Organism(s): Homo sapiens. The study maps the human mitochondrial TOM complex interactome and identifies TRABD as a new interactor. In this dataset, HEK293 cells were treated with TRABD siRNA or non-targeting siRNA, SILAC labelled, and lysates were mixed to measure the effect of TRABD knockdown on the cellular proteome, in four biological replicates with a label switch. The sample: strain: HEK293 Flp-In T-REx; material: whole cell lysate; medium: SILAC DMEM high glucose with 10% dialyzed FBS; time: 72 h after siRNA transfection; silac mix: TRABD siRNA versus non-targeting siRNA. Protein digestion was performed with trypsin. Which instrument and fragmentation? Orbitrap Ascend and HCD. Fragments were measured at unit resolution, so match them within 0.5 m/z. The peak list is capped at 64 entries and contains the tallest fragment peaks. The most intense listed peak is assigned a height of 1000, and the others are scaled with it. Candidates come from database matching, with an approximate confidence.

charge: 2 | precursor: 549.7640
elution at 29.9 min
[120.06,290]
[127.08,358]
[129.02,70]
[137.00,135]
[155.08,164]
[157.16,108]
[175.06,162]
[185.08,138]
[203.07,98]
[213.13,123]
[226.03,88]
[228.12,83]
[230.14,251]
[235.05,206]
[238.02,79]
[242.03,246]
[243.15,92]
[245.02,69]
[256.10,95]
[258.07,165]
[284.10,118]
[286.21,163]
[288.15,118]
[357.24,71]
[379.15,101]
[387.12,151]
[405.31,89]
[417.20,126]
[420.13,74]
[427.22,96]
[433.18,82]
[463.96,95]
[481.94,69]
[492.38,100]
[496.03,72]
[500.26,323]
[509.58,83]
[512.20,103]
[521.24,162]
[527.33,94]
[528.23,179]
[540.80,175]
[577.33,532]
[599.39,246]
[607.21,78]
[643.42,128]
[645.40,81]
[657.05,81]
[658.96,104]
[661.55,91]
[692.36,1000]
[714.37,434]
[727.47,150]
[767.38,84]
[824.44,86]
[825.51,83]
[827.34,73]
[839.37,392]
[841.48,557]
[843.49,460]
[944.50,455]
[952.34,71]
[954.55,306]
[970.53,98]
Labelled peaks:
mz,ion
286.21,y2
528.23,y4
643.42,y5
714.37,y6
843.49,y7
944.50,y8
521.24,y9(2+)
256.10,b3
137.00,b2-18
238.02,b3-18
127.08,a2
228.12,a3
357.24,a4
155.08,b2 or y1
540.80,prec-18(2+)
Leading candidate: GPTEADELMK[Label:13C(6)15N(2)]
Certainty: very high, 99%
PTMs: a heavy SILAC label on K10
Monoisotopic mass: 1097.5154 Da
Intensity explained: 28%
Bonds covered: 7 of 9
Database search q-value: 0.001
Precursor neutral mass: 1097.513 Da
Order taken from the database: E7-L8, M9-K10